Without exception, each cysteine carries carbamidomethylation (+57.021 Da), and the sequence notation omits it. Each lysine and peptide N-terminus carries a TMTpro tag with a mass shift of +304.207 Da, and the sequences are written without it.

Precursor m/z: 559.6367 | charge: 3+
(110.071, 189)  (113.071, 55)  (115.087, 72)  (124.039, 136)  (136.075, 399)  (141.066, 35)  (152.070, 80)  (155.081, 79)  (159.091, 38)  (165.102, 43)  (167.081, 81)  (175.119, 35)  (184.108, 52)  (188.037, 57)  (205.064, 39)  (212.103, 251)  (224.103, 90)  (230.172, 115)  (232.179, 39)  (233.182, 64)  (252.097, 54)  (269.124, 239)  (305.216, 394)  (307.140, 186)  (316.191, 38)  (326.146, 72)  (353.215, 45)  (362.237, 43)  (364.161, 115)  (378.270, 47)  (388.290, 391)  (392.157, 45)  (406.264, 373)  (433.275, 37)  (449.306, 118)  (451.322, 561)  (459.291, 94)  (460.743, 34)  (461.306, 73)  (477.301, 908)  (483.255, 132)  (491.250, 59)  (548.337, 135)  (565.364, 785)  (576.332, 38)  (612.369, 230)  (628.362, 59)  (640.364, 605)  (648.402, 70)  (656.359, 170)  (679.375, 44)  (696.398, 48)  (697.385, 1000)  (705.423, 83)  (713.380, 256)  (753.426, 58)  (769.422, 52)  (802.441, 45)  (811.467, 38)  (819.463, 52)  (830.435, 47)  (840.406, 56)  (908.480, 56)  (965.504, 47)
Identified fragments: 451.322: y1 +K | 565.364: y2 +N | 769.422: y4 +GM(ox) | 406.264: b1 +T | 477.301: b2 +A | 640.364: b3 +Y | 697.385: b4 +G | 908.480: b6 +PN | 965.504: b7 +G | 548.337: y2-NH3 | 648.402: y3-CH4SO | 705.423: y4-CH4SO | 819.463: y5-CH4SO | 459.291: b2-H2O | 679.375: b4-H2O | 378.270: a1 | 449.306: a2 | 612.369: a3 | 155.081: GP internal | 184.108: PN-CO internal | 205.064: GM(ox) internal | 212.103: PN internal | 269.124: GPN internal | 326.146: GPNG internal | 136.075: immonium Y | 305.216: tag ion
Suggested sequence: TAYGPNGM(ox)NK
Probability correct: 99%
Close rivals: nothing close
Modifications: oxidation on M8; Monoisotopic mass: 1675.8849 Da; Error: +2.0 ppm; Bond coverage: 8 of 9; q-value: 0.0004; Organism: Homo sapiens

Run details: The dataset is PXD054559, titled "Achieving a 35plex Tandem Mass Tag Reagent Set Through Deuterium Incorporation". The sample was prepared from Homo sapiens. Sample conditions: material: cells. The digestion used trypsin. How were the ions fragmented? By HCD.